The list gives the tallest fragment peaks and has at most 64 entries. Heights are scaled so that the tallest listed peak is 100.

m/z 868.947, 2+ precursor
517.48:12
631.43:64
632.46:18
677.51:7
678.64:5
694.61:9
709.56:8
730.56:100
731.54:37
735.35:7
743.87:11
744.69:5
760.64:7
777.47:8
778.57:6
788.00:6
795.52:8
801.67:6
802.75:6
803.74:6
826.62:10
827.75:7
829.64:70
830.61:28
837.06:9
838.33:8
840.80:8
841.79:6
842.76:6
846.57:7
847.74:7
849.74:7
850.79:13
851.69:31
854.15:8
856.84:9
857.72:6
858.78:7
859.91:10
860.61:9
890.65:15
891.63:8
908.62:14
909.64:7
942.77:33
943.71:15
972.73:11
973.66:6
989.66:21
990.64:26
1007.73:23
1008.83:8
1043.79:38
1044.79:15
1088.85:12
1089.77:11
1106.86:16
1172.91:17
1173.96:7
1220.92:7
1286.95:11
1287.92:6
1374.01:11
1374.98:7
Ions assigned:
y4+ 517.48
y5+ +N 631.43
y6+ +V 730.56
y7+ +V 829.64
y8+ +L 942.77
y9+ +T 1043.79
y10+ +E 1172.91
y11+ +N 1286.95
y12+ +S 1374.01
b6+ 694.61
b7+ +T 795.52
b8+ +L 908.62
b9+ +V 1007.73
b10+ +V 1106.86
b11+ +N 1220.92
b6-NH3+ 677.51
b7-H2O+ 777.47
b8-H2O+ 890.65
b9-H2O+ 989.66
b9-NH3+ 990.64
y5+ isotope 632.46
y6+ isotope 731.54
y7+ isotope 830.61
b8+ isotope 909.64
y8+ isotope 943.71
b9+ isotope 1008.83
y9+ isotope 1044.79
y10+ isotope 1173.96
y11+ isotope 1287.92
y12+ isotope 1374.98
Proposed sequence: YSLSNETLVVNDVQR
Estimated confidence: confident
Modified residues: none; Formula: C74H121N21O27; Calculated mass: 1735.8741 Da; Cleavages seen: 9 of 14; Stretches of unproven order: Y1-L3, D12-R15

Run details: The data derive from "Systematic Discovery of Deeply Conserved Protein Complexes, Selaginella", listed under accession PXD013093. The sample analysed here came from Selaginella moellendorffii. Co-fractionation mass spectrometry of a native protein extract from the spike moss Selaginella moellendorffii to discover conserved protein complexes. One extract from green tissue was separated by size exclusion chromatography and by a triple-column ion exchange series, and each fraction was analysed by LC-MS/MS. The sample: run type: fraction series; material: green tissue; extract: native protein extract, size exclusion chromatography; fraction: SEC fraction 06. Protease for the digest: trypsin. The peptides were measured on Orbitrap Fusion Lumos. Fragment m/z values are accurate only to about 0.5.